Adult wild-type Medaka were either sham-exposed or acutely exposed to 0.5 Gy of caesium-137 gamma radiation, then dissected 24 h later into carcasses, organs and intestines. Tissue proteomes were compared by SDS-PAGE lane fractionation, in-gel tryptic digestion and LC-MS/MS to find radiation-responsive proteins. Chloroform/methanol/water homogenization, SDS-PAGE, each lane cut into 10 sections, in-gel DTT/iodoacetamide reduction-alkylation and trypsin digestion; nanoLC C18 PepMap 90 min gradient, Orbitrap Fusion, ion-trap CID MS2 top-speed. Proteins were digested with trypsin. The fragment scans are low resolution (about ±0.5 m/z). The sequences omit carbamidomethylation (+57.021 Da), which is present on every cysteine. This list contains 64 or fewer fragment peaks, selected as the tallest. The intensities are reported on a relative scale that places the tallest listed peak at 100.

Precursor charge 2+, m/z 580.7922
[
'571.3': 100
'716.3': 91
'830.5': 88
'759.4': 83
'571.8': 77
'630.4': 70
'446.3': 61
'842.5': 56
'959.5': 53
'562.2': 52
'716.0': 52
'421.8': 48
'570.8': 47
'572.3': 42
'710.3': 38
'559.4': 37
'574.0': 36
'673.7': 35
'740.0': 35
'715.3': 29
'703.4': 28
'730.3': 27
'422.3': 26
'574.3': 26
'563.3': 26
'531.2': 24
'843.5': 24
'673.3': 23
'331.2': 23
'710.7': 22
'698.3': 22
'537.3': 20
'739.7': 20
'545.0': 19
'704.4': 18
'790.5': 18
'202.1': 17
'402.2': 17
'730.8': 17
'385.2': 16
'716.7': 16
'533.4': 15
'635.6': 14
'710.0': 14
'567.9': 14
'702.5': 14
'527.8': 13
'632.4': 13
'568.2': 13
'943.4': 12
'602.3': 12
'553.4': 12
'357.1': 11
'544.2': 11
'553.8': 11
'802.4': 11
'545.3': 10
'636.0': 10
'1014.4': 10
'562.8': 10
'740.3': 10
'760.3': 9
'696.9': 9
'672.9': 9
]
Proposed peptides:
1. SNEAEAIDIAK, 99%
Modified residues: none
Calculated mass: 1159.5721 Da
Error: -1.9 ppm
Share of listed intensity explained: 37%
Order not shown by the fragments: D8-I9
Interpreted peaks:
[
'571.3': 100 unassigned
'716.3': 91 unassigned
'830.5': 88 y8
'759.4': 83 y7
'571.8': 77 precursor-H2O++
'630.4': 70 y6
'446.3': 61 y4
'842.5': 56 unassigned
'959.5': 53 y9
'562.2': 52 unassigned
'716.0': 52 unassigned
'421.8': 48 unassigned
'570.8': 47 unassigned
'572.3': 42 unassigned
'710.3': 38 unassigned
'559.4': 37 y5
'574.0': 36 unassigned
'673.7': 35 unassigned
'740.0': 35 unassigned
'715.3': 29 b7
'703.4': 28 unassigned
'730.3': 27 unassigned
'422.3': 26 unassigned
'574.3': 26 unassigned
'563.3': 26 unassigned
'531.2': 24 b5
'843.5': 24 unassigned
'673.3': 23 unassigned
'331.2': 23 b3 or y3
'710.7': 22 unassigned
'698.3': 22 b7-NH3
'537.3': 20 y10++
'739.7': 20 unassigned
'545.0': 19 unassigned
'704.4': 18 unassigned
'790.5': 18 unassigned
'202.1': 17 b2
'402.2': 17 b4
'730.8': 17 unassigned
'385.2': 16 b4-NH3
'716.7': 16 unassigned
'533.4': 15 unassigned
'635.6': 14 unassigned
'710.0': 14 unassigned
'567.9': 14 unassigned
'702.5': 14 unassigned
'527.8': 13 unassigned
'632.4': 13 unassigned
'568.2': 13 unassigned
'943.4': 12 b9
'602.3': 12 b6
'553.4': 12 unassigned
'357.1': 11 unassigned
'544.2': 11 unassigned
'553.8': 11 unassigned
'802.4': 11 unassigned
'545.3': 10 unassigned
'636.0': 10 unassigned
'1014.4': 10 b10
'562.8': 10 unassigned
'740.3': 10 unassigned
'760.3': 9 y7 isotope
'696.9': 9 unassigned
'672.9': 9 unassigned
]